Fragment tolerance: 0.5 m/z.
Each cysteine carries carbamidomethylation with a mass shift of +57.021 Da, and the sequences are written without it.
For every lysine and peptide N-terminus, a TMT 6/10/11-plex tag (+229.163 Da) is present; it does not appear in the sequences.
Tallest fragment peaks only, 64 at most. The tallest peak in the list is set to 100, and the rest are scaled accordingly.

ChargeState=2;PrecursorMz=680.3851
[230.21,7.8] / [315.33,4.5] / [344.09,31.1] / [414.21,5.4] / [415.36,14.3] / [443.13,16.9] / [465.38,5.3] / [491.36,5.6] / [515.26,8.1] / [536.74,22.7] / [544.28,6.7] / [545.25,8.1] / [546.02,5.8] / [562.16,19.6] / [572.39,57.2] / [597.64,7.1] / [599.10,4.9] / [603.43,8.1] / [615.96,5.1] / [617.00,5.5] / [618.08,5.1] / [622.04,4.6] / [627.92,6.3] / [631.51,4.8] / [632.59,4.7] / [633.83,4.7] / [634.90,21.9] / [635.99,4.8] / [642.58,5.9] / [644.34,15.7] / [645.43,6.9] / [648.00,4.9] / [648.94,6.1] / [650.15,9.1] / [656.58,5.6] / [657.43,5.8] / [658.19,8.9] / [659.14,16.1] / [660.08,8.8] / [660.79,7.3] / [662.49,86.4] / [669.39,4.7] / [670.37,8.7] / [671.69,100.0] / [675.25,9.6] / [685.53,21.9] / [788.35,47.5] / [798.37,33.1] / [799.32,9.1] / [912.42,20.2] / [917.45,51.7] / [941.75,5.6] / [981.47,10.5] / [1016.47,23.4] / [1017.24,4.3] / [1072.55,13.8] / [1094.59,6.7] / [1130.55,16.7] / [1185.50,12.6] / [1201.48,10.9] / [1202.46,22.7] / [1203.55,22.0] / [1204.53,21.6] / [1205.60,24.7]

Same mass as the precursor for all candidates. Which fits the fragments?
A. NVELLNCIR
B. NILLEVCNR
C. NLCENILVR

NVELLNCIR, choice A.

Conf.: confident
Peak labels: 344.09 -> b1+ | 443.13 -> b2+ | 544.28 -> a3+ | 545.25 -> y4-NH3+ | 562.16 -> y4+ | 572.39 -> b3+ | 658.19 -> y5-NH3+ | 671.69 -> parent-H2O++ | 675.25 -> y5+ | 788.35 -> y6+ | 798.37 -> b5+ | 799.32 -> b5+ iso1 | 912.42 -> b6+ | 917.45 -> y7+ | 1016.47 -> y8+ | 1072.55 -> b7+ | 1185.50 -> b8+